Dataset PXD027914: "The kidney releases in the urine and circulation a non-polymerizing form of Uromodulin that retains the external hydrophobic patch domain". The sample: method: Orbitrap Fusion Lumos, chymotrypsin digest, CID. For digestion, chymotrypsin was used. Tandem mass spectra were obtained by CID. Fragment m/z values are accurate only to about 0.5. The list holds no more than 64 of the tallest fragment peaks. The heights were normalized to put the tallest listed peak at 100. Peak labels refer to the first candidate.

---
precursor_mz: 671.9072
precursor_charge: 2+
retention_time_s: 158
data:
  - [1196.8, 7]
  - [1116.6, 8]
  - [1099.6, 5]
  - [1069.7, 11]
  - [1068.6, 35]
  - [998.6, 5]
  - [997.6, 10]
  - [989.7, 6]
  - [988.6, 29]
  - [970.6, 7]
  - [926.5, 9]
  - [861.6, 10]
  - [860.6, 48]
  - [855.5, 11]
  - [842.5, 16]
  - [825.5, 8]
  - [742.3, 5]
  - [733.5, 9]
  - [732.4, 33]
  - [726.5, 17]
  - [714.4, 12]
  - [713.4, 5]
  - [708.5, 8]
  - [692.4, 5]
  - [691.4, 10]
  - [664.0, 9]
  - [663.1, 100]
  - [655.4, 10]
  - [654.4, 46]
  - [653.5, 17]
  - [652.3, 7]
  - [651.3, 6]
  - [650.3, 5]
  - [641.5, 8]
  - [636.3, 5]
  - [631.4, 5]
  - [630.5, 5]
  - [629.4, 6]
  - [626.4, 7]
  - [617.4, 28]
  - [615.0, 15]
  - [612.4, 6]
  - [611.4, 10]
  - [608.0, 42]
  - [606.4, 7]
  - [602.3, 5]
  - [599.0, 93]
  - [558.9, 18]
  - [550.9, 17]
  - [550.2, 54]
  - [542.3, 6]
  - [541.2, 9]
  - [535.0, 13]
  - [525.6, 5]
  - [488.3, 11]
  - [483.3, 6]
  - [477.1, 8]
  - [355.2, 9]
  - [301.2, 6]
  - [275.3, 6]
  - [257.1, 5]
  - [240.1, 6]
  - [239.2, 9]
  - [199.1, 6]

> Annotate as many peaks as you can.
y2 +KK = 275.3, y5 +AAA = 488.3, y6 +E = 617.4, y7 +D = 732.4, y8 +K = 860.6, y9 +K = 988.6, y10 +Q = 1116.6, y10++ = 558.9, b3 +LIQ = 355.2, b4 +K = 483.3, b5 +K = 611.4, b6 +D = 726.5, b7 +E = 855.5, b8 +A = 926.5, b9 +A = 997.6, b10 +A = 1068.6, b10++ = 535.0, b11 +K = 1196.8, b11++ = 599.0, y2-H2O = 257.1, y7-H2O = 714.4, y8-H2O = 842.5, y9-H2O = 970.6, y10-NH3 = 1099.6, y11-H2O++ = 606.4, b6-H2O = 708.5, a2 = 199.1, parent-H2O++ = 663.1, y7 isotope = 733.5, y8 isotope = 861.6, y9 isotope = 989.7, b9 isotope = 998.6, b10 isotope = 1069.7

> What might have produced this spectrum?
LIQKKDEAAAKK (99%)

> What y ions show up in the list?
y2, y5, y6, y7, y8, y9 and y10.

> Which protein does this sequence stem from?
Solute carrier family 2, facilitated glucose transporter member 5 (SLC2A5, P22732), residues 221 to 232.

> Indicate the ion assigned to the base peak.
Ion: parent-H2O++. m/z: 663.1. Corresponds to the whole peptide after loss of water.

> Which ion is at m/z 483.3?
The peak at m/z 483.3 belongs to b4, i.e. the first 4 residues (LIQK), charge 1+.